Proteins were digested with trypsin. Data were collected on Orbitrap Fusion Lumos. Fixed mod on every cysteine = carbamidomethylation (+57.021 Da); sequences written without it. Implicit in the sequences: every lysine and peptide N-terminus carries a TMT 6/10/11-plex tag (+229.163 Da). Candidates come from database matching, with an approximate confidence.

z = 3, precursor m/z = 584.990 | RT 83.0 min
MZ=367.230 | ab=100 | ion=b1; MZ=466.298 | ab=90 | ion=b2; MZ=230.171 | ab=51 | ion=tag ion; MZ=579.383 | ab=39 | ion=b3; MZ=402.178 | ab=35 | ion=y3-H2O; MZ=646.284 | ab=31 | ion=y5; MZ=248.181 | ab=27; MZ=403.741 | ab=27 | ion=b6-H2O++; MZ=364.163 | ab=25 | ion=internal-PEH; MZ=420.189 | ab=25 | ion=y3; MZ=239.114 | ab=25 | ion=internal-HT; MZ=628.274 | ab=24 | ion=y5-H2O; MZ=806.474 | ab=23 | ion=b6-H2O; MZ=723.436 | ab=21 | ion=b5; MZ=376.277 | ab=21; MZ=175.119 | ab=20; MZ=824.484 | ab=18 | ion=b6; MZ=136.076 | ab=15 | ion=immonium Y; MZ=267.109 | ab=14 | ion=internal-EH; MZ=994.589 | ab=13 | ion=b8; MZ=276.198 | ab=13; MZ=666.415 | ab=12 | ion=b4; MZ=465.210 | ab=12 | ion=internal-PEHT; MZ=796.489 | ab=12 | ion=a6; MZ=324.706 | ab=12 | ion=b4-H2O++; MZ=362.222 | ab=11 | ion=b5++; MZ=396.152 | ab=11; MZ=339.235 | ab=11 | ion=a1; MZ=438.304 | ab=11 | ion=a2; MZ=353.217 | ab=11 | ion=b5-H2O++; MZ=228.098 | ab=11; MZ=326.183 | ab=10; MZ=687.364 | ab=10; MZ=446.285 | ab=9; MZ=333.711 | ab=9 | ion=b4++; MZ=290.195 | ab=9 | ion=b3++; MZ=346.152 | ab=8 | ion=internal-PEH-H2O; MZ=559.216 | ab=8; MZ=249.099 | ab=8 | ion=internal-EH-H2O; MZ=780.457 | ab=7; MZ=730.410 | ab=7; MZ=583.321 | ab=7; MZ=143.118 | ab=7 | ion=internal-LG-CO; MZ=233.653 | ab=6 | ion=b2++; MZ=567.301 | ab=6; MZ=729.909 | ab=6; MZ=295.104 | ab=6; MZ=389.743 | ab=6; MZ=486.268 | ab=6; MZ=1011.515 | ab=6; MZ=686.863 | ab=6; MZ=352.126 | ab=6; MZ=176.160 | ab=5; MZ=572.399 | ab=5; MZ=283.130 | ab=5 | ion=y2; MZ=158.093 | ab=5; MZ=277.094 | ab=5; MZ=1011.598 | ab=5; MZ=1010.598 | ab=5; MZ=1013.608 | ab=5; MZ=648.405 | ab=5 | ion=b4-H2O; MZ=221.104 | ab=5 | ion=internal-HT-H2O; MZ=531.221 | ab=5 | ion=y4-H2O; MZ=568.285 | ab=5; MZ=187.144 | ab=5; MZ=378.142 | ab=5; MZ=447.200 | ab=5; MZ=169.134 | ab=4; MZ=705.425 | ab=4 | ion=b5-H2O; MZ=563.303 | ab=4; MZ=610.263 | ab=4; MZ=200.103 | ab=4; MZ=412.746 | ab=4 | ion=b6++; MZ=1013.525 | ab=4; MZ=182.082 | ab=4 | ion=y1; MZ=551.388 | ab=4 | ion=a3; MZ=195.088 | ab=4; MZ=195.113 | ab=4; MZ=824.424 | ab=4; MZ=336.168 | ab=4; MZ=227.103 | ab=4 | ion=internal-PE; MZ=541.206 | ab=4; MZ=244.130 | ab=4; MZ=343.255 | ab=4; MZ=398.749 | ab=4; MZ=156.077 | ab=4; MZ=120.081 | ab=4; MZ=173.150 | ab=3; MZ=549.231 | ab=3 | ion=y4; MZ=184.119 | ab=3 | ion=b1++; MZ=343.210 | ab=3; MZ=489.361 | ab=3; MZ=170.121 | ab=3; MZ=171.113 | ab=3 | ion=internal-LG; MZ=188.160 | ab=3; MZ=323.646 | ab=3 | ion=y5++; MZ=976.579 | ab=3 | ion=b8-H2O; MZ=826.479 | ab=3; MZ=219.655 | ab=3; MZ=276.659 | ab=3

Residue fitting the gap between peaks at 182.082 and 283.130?
Subtraction gives 101.048, which matches the residue mass of threonine (T) (101.048).

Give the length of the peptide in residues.
Length: 14 residues.

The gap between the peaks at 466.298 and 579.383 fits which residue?
Measured gap 113.085 versus residue mass 113.084: a match to leucine or isoleucine (L/I).

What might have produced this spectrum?
HVLSGTLGIPEHTY
How sure: 99%

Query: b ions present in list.
b1, b2, b3, b4, b5, b6 and b8.

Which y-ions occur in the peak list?
y1, y2, y3, y4 and y5.

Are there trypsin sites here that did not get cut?
Zero.

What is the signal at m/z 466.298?
The peak at m/z 466.298 comes from b2, that is, the first 2 residues (HV), charge 1+.